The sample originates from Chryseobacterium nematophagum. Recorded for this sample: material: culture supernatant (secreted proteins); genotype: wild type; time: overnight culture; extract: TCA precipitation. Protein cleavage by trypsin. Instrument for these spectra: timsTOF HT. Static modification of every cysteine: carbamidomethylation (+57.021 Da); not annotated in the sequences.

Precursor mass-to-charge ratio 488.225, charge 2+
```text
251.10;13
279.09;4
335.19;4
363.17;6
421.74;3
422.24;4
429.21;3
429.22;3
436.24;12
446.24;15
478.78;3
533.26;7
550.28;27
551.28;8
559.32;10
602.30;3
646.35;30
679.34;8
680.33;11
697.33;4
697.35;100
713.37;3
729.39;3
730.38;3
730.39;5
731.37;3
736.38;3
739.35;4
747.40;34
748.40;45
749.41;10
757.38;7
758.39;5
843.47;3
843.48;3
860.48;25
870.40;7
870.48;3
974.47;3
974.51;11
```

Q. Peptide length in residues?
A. Its length is 8 residues.

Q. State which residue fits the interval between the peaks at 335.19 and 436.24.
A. Taking the difference yields 101.05, in agreement with threonine (T), residue mass 101.05.

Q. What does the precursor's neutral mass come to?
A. 974.435 Da; that is (m/z − 1.00728) times 2.

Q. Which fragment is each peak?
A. 251.10 a2+; 335.19 y3+; 363.17 FNT internal; 436.24 y4+; 533.26 y5-NH3+; 550.28 y5+; 679.34 y6-H2O+; 680.33 y6-NH3+; 697.35 y6+

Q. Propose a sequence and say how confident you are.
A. DYFNTSTK
Reliability: firm
Likely interfering peptide: ILTSINNAK [z=2] - 446.24 y4+; 559.32 y5+; 646.35 y6+; 747.40 y7+; 860.48 y8+